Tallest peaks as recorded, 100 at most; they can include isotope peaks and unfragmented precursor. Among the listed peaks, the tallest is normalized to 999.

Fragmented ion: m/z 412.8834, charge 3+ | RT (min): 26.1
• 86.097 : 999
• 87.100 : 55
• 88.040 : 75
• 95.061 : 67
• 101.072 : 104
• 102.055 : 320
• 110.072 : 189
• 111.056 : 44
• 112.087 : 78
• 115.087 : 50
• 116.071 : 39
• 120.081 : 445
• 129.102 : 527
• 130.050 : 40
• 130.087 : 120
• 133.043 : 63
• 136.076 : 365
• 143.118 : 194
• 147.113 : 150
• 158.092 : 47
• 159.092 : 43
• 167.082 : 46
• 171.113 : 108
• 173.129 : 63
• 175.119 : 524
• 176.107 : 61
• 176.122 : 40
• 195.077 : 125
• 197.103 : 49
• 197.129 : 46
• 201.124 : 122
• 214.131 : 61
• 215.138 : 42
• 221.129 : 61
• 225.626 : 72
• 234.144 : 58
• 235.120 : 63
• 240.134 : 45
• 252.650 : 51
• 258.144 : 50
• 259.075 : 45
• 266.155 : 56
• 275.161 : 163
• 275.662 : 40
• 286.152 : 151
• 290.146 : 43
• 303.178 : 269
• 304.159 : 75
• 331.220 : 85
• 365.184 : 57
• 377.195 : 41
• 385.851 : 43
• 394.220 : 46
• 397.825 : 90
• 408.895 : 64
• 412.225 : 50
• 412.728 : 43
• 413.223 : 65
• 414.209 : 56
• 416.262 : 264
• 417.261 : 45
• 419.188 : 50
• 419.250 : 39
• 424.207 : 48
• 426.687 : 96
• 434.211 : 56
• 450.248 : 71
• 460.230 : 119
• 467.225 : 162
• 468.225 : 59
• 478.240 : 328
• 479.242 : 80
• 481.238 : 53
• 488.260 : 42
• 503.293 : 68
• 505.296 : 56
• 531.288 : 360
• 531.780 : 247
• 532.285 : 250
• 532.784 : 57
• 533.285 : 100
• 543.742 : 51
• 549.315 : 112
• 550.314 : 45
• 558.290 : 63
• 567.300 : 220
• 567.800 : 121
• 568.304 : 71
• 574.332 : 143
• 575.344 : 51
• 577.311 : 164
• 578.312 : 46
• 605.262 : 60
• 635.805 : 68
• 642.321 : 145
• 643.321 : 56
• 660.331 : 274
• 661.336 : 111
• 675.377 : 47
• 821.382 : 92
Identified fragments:
y1	175.119
y2	303.178
y3	416.262
y4	531.288
y5	660.331
b2	214.131
b3	377.195
b4	478.240
b5	577.311
b7	821.382
y1-NH3	158.092
y2-NH3	286.152
y5-H2O	642.321
b2-NH3	197.103
b4-H2O	460.230
a4	450.248
a5	549.315
Imm-L/I	86.097
Imm-D	88.040
Imm-Q	101.072
Imm-E	102.055
Imm-R-NH3	112.087
Imm-Y	136.076
Imm-L/I M+1	87.100
y1 M+1	176.122
y3 M+1	417.261
b4 M+1	479.242
a5 M+1	550.314
b5 M+1	578.312
y5-H2O M+1	643.321
y5 M+1	661.336
Possible peptides:
  GRYTVEDIQR [confident, 99%]
PTMs: none | Molecular formula: C52H85N17O18 | Calculated mass: 1235.6258 Da | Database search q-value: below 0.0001 | Protein's organism: Homo sapiens | Measured neutral mass: 1235.628 Da | Residues the ladder does not order: G1-R2

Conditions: The study's record names Homo sapiens and Mus musculus. The digesting enzyme was trypsin. Spectra were recorded on Q Exactive using HCD fragmentation.